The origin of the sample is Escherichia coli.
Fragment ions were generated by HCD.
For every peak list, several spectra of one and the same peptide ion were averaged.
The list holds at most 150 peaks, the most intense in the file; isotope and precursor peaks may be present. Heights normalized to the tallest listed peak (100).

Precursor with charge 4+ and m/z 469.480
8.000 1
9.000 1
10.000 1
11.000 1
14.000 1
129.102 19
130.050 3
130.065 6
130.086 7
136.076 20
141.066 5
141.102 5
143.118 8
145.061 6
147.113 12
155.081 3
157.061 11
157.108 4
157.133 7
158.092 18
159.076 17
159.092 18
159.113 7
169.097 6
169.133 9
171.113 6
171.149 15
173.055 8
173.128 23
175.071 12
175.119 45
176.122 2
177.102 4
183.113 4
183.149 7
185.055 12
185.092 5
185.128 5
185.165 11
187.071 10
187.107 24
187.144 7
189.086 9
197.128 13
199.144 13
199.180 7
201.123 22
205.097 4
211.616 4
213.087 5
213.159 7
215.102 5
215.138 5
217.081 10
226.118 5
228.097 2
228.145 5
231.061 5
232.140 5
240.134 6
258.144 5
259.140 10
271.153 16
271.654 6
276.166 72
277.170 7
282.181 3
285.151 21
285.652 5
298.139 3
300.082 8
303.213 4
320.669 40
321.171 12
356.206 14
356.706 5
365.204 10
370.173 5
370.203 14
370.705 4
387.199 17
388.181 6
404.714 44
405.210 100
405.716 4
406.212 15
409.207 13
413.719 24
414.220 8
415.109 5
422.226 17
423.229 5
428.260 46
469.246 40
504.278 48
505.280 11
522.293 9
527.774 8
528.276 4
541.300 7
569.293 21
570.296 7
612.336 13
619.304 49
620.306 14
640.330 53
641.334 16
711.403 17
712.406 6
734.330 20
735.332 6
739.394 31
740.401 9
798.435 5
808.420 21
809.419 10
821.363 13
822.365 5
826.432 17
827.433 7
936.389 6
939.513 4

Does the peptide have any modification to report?
No.

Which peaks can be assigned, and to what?
143.118,internal AV-CO
157.108,y1-H2O
158.092,y1-NH3
159.113,internal VS-CO
169.097,internal VS-H2O
171.113,internal AV
173.128,internal SL-CO
175.119,y1
176.122,y1 M+1
177.102,internal GF-CO
183.113,internal SL-H2O
187.107,internal VS
201.123,internal SL
205.097,internal GF
211.616,b4²⁺
215.102,internal DV
228.145,b2
231.061,internal DD
240.134,internal AVS-H2O
258.144,internal AVS
259.140,y2-NH3
276.166,y2
277.170,y2 M+1
285.151,b5²⁺
285.652,b5²⁺ M+1
320.669,b6²⁺
321.171,b6²⁺ M+1
365.204,b3
370.203,b7²⁺
370.705,b7²⁺ M+1
387.199,y3-H2O
388.181,y3-NH3
404.714,b8-H2O²⁺
405.210,y3
406.212,y3 M+1
413.719,b8²⁺
414.220,b8²⁺ M+1
422.226,b4
423.229,b4 M+1
504.278,y4
505.280,y4 M+1
527.774,b10²⁺
528.276,b10²⁺ M+1
541.300,a5
569.293,b5
570.296,b5 M+1
612.336,a6
619.304,y5
620.306,y5 M+1
640.330,b6
641.334,b6 M+1
711.403,a7
712.406,a7 M+1
734.330,y6
735.332,y6 M+1
739.394,b7
740.401,b7 M+1
798.435,a8
808.420,b8-H2O
809.419,b8-H2O M+1
821.363,y7
822.365,y7 M+1
826.432,b8
827.433,b8 M+1
936.389,y8
939.513,b9

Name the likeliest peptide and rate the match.
RAHGFAVSLDSDDVETR (confidence 0.99)

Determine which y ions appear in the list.
y1, y2, y3, y4, y5, y6, y7 and y8.

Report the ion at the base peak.
m/z 405.210 is identified as y3, representing the last 3 residues (ETR), charge 1+.

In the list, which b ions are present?
b2, b3, b4, b5, b6, b7, b8, b9 and b10.